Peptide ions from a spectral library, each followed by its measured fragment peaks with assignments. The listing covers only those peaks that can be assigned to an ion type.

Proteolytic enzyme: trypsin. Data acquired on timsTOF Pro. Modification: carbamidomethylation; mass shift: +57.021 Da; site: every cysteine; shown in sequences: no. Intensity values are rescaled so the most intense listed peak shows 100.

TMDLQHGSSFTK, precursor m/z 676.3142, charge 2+
763.363 (rel. 100.0) = y7
626.303 (rel. 75.2) = y6
348.118 (rel. 59.4) = b3
891.419 (rel. 38.4) = y8
1119.530 (rel. 37.5) = y10
560.269 (rel. 34.9) = y10^2
874.396 (rel. 26.4) = y8-NH3
625.787 (rel. 20.9) = y11^2
667.803 (rel. 20.7) = parent-NH3^2
461.200 (rel. 20.2) = b4
1004.500 (rel. 18.6) = y9
667.307 (rel. 18.5) = parent-H2O^2
589.257 (rel. 15.3) = b5
726.312 (rel. 15.0) = b6
502.756 (rel. 13.3) = y9^2
482.255 (rel. 13.2) = y4
870.370 (rel. 12.5) = b8
1104.464 (rel. 12.5) = b10
569.287 (rel. 12.1) = y5
957.401 (rel. 11.6) = b9
1086.452 (rel. 10.9) = b10-H2O
395.226 (rel. 10.5) = y3
433.206 (rel. 10.0) = a4
248.157 (rel. 8.9) = y2
940.386 (rel. 8.6) = b9-H2O+i
939.383 (rel. 7.9) = b9-H2O
698.321 (rel. 7.5) = a6
783.334 (rel. 7.3) = b7
608.294 (rel. 6.6) = y6-H2O
708.299 (rel. 6.2) = b6-H2O
Confidence: 99%